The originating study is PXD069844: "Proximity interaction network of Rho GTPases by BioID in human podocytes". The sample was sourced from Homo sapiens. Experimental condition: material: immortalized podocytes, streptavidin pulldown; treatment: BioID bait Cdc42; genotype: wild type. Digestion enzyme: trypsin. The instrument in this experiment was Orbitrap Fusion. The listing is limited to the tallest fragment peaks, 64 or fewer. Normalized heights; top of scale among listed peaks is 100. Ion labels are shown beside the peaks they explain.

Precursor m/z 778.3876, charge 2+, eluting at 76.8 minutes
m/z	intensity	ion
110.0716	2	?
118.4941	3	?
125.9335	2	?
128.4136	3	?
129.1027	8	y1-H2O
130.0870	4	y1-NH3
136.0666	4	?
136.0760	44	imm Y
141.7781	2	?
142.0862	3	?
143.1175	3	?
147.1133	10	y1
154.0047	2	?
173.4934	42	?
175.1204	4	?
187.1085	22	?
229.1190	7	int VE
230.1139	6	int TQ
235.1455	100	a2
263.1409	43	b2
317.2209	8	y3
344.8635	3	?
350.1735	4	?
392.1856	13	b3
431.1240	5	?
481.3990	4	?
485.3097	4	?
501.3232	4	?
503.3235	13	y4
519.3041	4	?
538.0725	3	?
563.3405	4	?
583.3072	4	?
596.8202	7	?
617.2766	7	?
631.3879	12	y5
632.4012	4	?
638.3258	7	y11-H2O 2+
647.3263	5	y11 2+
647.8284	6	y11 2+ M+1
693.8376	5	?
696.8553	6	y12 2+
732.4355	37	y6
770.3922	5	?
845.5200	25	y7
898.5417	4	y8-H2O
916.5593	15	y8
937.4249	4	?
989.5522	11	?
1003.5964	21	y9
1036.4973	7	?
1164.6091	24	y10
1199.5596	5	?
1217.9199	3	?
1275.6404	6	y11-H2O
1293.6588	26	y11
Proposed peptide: YVEC[Carboxymethyl]SALTQK[Carboxymethyl]GLK 0.75